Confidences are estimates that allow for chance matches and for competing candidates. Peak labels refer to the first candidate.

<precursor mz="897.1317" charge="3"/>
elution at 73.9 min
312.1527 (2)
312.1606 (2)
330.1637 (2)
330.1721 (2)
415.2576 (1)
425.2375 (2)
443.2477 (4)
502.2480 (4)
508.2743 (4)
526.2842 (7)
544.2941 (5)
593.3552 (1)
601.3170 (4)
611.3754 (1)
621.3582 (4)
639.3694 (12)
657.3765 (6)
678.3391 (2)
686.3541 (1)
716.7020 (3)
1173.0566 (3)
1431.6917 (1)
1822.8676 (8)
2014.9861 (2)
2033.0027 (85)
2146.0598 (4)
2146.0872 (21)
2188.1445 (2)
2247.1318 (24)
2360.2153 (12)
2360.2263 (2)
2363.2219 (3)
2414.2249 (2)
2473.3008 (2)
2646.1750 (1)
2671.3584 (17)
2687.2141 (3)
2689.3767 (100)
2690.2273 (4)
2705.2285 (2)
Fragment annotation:
m/z 502.2480: y4+
m/z 601.3170: y5+
m/z 1822.8676: y16+
m/z 2033.0027: y18+
m/z 2146.0872: y19+
m/z 2247.1318: y20+
m/z 2360.2263: y21+
m/z 2473.3008: y22+
m/z 330.1637: b3+
m/z 443.2477: b4+
m/z 544.2941: b5+
m/z 657.3765: b6+
m/z 2188.1445: b20+
m/z 2414.2249: b22+
m/z 2014.9861: y18-H2O+
m/z 312.1527: b3-H2O+
m/z 425.2375: b4-H2O+
m/z 526.2842: b5-H2O+
m/z 639.3694: b6-H2O+
m/z 2689.3767: prec+
Rank 1: ESLLTLPLPNRPGGYDHLDVPEEK [good]
Molecular formula: C120H189N31O39; Calculated monoisotopic mass: 2688.3759 Da; Precursor mass error: -1.0 ppm; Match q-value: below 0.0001; Measured neutral mass: 2688.373 Da; Residues whose order the peaks leave open: E1-S2, P7-L8, P9-D19, P21-E22, E23-K24

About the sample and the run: The proteins were cleaved with trypsin. Analysis was carried out on timsTOF Pro.